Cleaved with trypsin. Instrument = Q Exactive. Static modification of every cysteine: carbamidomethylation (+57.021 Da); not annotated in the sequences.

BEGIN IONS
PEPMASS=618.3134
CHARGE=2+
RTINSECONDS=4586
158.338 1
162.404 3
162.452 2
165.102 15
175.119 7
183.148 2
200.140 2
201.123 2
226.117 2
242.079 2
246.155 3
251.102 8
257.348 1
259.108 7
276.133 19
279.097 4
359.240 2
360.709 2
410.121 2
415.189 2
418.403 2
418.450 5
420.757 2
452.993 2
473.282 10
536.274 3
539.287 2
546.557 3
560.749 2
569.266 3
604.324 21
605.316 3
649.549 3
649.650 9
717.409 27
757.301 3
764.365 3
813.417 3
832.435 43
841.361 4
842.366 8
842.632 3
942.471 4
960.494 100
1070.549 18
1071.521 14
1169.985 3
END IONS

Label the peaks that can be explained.
y(1) (175.119), y(2) (246.155), y(3) (359.240), y(4) (473.282), y(5) (604.324), y(6) (717.409), y(7) (832.435), y(8) (960.494), b(2) (276.133), y(9)-H2O (1070.549), y(9)-NH3 (1071.521), b(2)-NH3 (259.108)

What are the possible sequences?
1. FQQDLMNIAR | 99%

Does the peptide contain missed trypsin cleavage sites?
Missed sites: 0.

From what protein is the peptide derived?
T-complex protein 1 subunit beta (LOC113048327, A0A6P6K174, Carassius auratus), residues 155 to 164; number of other genes with the same peptide: 1.

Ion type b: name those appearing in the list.
b2.